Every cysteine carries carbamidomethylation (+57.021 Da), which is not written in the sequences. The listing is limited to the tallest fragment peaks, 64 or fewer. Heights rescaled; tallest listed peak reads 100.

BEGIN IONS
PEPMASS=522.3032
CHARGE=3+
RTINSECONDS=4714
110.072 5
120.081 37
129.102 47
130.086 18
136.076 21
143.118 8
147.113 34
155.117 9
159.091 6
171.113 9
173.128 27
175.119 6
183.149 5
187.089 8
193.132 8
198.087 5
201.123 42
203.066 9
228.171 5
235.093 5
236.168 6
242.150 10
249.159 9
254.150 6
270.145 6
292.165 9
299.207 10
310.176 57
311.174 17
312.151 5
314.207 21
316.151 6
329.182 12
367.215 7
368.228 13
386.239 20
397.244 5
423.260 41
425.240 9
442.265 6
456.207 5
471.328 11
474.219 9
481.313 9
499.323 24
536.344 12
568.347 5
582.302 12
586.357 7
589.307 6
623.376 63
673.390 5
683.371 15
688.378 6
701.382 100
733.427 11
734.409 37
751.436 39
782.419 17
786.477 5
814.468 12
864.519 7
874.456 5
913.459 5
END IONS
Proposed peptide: KVASISDLQSILYK
Certainty: very high
Modified residues: none; Monoisotopic mass: 1563.8872 Da; Mass error: +0.4 ppm; Bonds covered: 12 of 13; Source protein: Trypsin-like peptidase domain-containing protein (IGS65_007600, A0AAX1K1I7); Position in protein: 356-369; Protein's organism: Streptococcus mutans; Observed mass: 1563.888 Da
Fragment assignments:
ion	m/z
y1-H2O	129.102
y1-NH3	130.086
imm. Y	136.076
internal VA-CO	143.118
y1	147.113
internal VA	171.113
internal SI-CO	173.128
internal SI	201.123
internal SD	203.066
b2	228.171
internal LQ	242.150
y2-H2O	292.165
b3	299.207
y2	310.176
internal SIL	314.207
internal ISD	316.151
internal LQS	329.182
y6-H2O++	367.215
b4-H2O	368.228
b4	386.239
y3	423.260
internal LQSI	442.265
a5	471.328
b5-H2O	481.313
b5	499.323
y4	536.344
b6-H2O	568.347
b6	586.357
y5	623.376
a7	673.390
b7-H2O	683.371
b7	701.382
y6-H2O	733.427
y6-NH3	734.409
y6	751.436
a8	786.477
b8	814.468
y7	864.519

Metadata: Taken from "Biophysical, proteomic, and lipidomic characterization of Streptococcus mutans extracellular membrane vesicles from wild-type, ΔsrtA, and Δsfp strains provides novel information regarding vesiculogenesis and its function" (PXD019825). The sample was obtained from Streptococcus mutans serotype C. Experimental condition: material: cytoplasmic membrane; medium: Terleckyj defined medium; genotype: wild type. The peptides result from digestion with trypsin. MS instrument: Q Exactive HF.